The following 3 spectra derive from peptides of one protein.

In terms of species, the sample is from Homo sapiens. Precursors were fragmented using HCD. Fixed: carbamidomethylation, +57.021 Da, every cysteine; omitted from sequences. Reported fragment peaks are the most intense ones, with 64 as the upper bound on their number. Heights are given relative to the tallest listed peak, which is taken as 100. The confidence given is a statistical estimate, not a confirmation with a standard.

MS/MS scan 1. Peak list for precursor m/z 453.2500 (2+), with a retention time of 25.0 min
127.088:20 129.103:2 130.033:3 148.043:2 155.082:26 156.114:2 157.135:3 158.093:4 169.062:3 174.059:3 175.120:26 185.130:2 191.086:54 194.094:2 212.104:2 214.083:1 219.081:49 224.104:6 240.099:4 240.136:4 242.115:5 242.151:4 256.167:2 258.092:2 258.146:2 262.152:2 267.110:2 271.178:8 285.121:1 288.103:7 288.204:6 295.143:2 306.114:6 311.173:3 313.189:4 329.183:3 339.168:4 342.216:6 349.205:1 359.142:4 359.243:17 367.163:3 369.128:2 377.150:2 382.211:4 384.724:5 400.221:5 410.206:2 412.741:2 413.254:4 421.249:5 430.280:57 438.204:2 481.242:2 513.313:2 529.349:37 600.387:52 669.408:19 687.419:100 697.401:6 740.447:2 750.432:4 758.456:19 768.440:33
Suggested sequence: M[Oxidation]ASAVAAIR
Match confidence: firm
Fragment annotation:
127.088 20 ?
129.103 2 ?
130.033 3 ?
148.043 2 ?
155.082 26 b(2)-CH4SO
156.114 2 ?
157.135 3 internal AI-CO
158.093 4 y(1)-NH3
169.062 3 ?
174.059 3 ?
175.120 26 y(1)
185.130 2 internal AI
191.086 54 a(2)
194.094 2 ?
212.104 2 ?
214.083 1 ?
219.081 49 b(2)
224.104 6 ?
240.099 4 ?
240.136 4 internal SAV-H2O
242.115 5 b(3)-CH4SO
242.151 4 internal AVA
256.167 2 internal AAI
258.092 2 ?
258.146 2 internal SAV
262.152 2 ?
267.110 2 ?
271.178 8 y(2)-NH3
285.121 1 ?
288.103 7 b(3)-H2O
288.204 6 y(2)
295.143 2 ?
306.114 6 b(3)
311.173 3 ?
313.189 4 internal AVAA
329.183 3 internal ASAV
339.168 4 ?
342.216 6 y(3)-NH3
349.205 1 ?
359.142 4 b(4)-H2O
359.243 17 y(3)
367.163 3 ?
369.128 2 ?
377.150 2 b(4)
382.211 4 ?
384.724 5 ?
400.221 5 ?
410.206 2 ?
412.741 2 ?
413.254 4 y(4)-NH3
421.249 5 p-CH4SO++
430.280 57 y(4)
438.204 2 ?
481.242 2 ?
513.313 2 ?
529.349 37 y(5)
600.387 52 y(6)
669.408 19 y(7)-H2O
687.419 100 y(7)
697.401 6 ?
740.447 2 y(8)-H2O
750.432 4 ?
758.456 19 y(8)
768.440 33 ?

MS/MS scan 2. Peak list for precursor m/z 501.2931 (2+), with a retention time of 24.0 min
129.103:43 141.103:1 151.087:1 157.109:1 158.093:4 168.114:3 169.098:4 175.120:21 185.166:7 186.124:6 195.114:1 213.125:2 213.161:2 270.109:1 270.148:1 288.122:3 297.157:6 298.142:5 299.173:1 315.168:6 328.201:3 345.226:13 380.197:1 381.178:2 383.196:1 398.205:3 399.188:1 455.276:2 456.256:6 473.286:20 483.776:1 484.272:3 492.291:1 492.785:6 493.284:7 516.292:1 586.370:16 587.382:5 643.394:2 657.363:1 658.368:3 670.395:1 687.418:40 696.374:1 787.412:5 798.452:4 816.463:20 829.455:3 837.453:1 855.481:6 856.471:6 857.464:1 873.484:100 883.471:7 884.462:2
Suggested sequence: KGETIQGLR
Match confidence: firm
Fragment annotation:
129.103 43 ?
141.103 1 ?
151.087 1 ?
157.109 1 y(1)-H2O
158.093 4 y(1)-NH3
168.114 3 b(2)-H2O
169.098 4 b(2)-NH3
175.120 21 y(1)
185.166 7 ?
186.124 6 b(2)
195.114 1 ?
213.125 2 ?
213.161 2 ?
270.109 1 internal GET-H2O
270.148 1 ?
288.122 3 internal GET
297.157 6 b(3)-H2O
298.142 5 b(3)-NH3
299.173 1 internal IQG
315.168 6 b(3)
328.201 3 y(3)-NH3
345.226 13 y(3)
380.197 1 ?
381.178 2 ?
383.196 1 ?
398.205 3 b(4)-H2O
399.188 1 b(4)-NH3
455.276 2 y(4)-H2O
456.256 6 y(4)-NH3
473.286 20 y(4)
483.776 1 ?
484.272 3 ?
492.291 1 p-H2O++
492.785 6 p-NH3++
493.284 7 p-NH3++ isotope
516.292 1 ?
586.370 16 y(5)
587.382 5 ?
643.394 2 ?
657.363 1 b(6)
658.368 3 ?
670.395 1 y(6)-NH3
687.418 40 y(6)
696.374 1 b(7)-H2O
787.412 5 ?
798.452 4 y(7)-H2O
816.463 20 y(7)
829.455 3 ?
837.453 1 ?
855.481 6 y(8)-H2O
856.471 6 ?
857.464 1 ?
873.484 100 y(8)
883.471 7 ?
884.462 2 ?

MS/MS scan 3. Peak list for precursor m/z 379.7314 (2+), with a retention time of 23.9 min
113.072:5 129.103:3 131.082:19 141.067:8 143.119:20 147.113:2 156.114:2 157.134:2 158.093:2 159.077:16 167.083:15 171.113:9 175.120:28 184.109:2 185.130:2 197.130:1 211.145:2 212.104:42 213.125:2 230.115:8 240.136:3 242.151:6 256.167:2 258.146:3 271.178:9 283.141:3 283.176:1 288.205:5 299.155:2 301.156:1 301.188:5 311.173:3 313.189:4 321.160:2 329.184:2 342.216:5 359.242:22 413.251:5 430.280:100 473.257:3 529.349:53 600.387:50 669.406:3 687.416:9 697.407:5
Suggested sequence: ASAVAAIR
Match confidence: firm
Fragment annotation:
113.072 5 ?
129.103 3 ?
131.082 19 a(2)
141.067 8 b(2)-H2O
143.119 20 internal AV-CO
147.113 2 ?
156.114 2 ?
157.134 2 internal AI-CO
158.093 2 y(1)-NH3
159.077 16 b(2)
167.083 15 ?
171.113 9 internal AV
175.120 28 y(1)
184.109 2 ?
185.130 2 internal AI
197.130 1 ?
211.145 2 ?
212.104 42 b(3)-H2O
213.125 2 ?
230.115 8 b(3)
240.136 3 internal SAV-H2O
242.151 6 internal AVA
256.167 2 internal AAI
258.146 3 internal SAV
271.178 9 y(2)-NH3
283.141 3 ?
283.176 1 ?
288.205 5 y(2)
299.155 2 ?
301.156 1 ?
301.188 5 a(4)
311.173 3 b(4)-H2O
313.189 4 internal AVAA
321.160 2 ?
329.184 2 b(4)
342.216 5 y(3)-NH3
359.242 22 y(3)
413.251 5 y(4)-NH3
430.280 100 y(4)
473.257 3 ?
529.349 53 y(5)
600.387 50 y(6)
669.406 3 y(7)-H2O
687.416 9 y(7)
697.407 5 ?

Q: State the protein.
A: Translation initiation factor eIF2B subunit alpha (EIF2B1, Q14232).

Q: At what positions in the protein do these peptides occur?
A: MASAVAAIR (20-28), ASAVAAIR (21-28), KGETIQGLR (38-46).

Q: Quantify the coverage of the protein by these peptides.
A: Together they cover 18 out of 305 residues (6%).